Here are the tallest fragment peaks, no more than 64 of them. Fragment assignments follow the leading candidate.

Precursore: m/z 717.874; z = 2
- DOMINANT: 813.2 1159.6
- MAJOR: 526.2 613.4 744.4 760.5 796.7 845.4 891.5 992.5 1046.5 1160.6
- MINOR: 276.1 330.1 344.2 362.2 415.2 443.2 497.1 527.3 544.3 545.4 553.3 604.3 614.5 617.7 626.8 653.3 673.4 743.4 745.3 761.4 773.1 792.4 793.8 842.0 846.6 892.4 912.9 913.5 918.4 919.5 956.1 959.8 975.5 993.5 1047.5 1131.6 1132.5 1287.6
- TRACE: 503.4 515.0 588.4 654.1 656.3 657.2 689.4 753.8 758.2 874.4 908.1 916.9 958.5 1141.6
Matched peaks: 276.1 y_2; 673.4 y_5; 760.5 y_6; 891.5 y_7; 992.5 y_8; 497.1 y_8(2+); 553.3 y_9(2+); 626.8 y_10(2+); 330.1 b_3; 443.2 b_4; 544.3 b_5; 918.4 b_8; 1046.5 b_9; 1159.6 b_10; 1287.6 b_11; 656.3 y_5-NH3; 743.4 y_6-NH3; 874.4 y_7-NH3; 975.5 y_8-NH3; 653.3 y_11-H2O(2+); 526.2 b_5-H2O; 657.2 b_6-H2O; 744.4 b_7-H2O; 1141.6 b_10-H2O; 415.2 a_4; 1131.6 a_10; 545.4 b_5+i; 761.4 y_6+i; 892.4 y_7+i; 919.5 b_8+i; 993.5 y_8+i; 1047.5 b_9+i; 1160.6 b_10+i
Call: (pyro)-QAFLTMSRQIKE (high)
Modified residues: cyclisation to pyroglutamate on the N-terminus
Elemental formula: C63H103N17O19S
Share of listed intensity explained: 67%
Bonds covered: 10 of 11
From protein: GTP-binding protein ypt1 (ypt1, P11620)
Taxon: Schizosaccharomyces pombe
Neutral mass: 1433.733 Da
Stretches of unproven order: Q1-A2

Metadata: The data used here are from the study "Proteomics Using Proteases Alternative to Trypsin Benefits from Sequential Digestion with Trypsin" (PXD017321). The sample is from Schizosaccharomyces pombe OY26. Sample conditions: strain: oy26; material: whole cell lysate; extract: in-gel digest with GluC. Protein cleavage by Glu-C. Instrument used: LTQ Orbitrap Elite. Fragmentation used: CID. The fragment scans are low resolution (about ±0.5 m/z).